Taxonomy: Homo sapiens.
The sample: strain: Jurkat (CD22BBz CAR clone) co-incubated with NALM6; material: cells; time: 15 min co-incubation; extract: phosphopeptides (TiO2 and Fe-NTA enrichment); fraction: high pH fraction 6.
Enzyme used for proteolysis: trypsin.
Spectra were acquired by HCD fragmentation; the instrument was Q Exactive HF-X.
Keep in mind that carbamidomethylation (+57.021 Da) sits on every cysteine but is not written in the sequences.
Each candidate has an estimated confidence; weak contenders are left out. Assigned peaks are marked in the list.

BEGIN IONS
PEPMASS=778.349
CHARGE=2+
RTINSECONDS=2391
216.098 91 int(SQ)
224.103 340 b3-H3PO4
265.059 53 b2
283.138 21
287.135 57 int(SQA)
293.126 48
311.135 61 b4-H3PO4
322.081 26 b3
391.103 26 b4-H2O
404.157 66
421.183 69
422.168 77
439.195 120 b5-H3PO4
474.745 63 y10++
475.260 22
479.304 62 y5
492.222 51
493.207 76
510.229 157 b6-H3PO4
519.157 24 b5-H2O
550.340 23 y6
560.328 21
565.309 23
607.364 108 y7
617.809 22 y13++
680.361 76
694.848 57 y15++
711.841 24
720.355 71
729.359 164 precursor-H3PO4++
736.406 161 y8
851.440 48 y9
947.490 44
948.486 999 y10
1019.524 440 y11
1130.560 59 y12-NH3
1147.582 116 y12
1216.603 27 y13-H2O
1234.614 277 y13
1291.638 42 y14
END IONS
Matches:
1. S(ph)PGSQAPDEGAGGALR(+6), very strong, 99%
Explained intensity: 84%
Bonds covered: 11 of 15
Protein's organism: Homo sapiens
Order not fixed by the main ion series: G12-R16